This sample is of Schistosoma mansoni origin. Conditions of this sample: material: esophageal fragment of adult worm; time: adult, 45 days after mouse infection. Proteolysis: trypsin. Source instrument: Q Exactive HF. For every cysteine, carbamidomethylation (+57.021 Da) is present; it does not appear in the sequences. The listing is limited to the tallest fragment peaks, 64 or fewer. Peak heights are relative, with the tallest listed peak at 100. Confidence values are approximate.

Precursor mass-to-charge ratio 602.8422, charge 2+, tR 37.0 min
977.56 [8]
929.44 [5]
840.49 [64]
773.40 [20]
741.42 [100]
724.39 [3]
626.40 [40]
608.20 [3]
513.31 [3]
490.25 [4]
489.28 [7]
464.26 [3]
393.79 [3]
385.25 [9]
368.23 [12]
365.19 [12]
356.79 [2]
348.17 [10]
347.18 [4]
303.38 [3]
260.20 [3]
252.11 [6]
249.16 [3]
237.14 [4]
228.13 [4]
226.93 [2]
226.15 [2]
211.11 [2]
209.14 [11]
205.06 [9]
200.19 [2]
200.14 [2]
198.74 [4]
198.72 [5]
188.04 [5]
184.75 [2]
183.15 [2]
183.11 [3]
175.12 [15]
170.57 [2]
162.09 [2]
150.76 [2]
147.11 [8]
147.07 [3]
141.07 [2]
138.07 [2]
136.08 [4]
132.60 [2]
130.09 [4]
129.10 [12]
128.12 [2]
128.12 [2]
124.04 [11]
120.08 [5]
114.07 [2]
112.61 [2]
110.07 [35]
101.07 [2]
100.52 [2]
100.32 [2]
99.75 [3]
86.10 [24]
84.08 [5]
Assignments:
y6+ 741.42
y7+ 840.49
y5+ 626.40
imm(H) 110.07
imm(L/I) 86.10
y1+ 175.12
y3-NH3+ 368.23
b3+ 365.19
HV-CO internal 209.14
b3-NH3+ 348.17
y3+ 385.25
y8+ 977.56
y8++ 489.28
NH internal 252.11
b3-H2O+ 347.18
HV internal 237.14
b2+ 228.13
y6-NH3+ 724.39
y4+ 513.31
b4+ 464.26
imm(Q) 101.07
b2-NH3+ 211.11
a2+ 200.14
Candidate peptides:
* LNHVDIQPLR: 99%
Mods: none; Calculated monoisotopic mass: 1203.6724 Da; Precursor mass error: -2.1 ppm; Measured neutral mass: 1203.670 Da; Residues the ladder does not order: L1-N2, P8-L9